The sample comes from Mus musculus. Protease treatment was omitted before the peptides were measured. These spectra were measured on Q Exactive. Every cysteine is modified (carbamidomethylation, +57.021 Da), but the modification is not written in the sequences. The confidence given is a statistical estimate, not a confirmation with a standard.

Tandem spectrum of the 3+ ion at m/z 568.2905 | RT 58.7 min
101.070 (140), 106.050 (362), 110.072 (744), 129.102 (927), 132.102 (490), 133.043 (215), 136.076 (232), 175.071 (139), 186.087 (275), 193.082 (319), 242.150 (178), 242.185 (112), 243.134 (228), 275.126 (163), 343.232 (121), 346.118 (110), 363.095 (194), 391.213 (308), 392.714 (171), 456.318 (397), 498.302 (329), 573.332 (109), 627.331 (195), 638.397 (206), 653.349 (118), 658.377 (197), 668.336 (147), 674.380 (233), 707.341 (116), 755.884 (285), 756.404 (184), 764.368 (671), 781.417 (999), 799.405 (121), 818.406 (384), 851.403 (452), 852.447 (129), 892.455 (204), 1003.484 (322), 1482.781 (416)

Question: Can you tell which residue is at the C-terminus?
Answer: The residue is serine (S).

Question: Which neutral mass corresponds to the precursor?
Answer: Mass (neutral) 1701.850 Da, computed as (m/z − 1.00728) × 3.

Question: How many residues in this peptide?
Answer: Residues: 16.

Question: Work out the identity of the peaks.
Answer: 106.050 is y1, 193.082 is y2, 707.341 is y6, 764.368 is y7, 851.403 is y8, 498.302 is b4, 781.417 is b7, 391.213 is b7^2+, 852.447 is b8, 627.331 is b12^2+, 755.884 is b14^2+, 799.405 is b15^2+, 175.071 is y2-H2O

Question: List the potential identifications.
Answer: LLRDPADASGTRWASS, probability 99%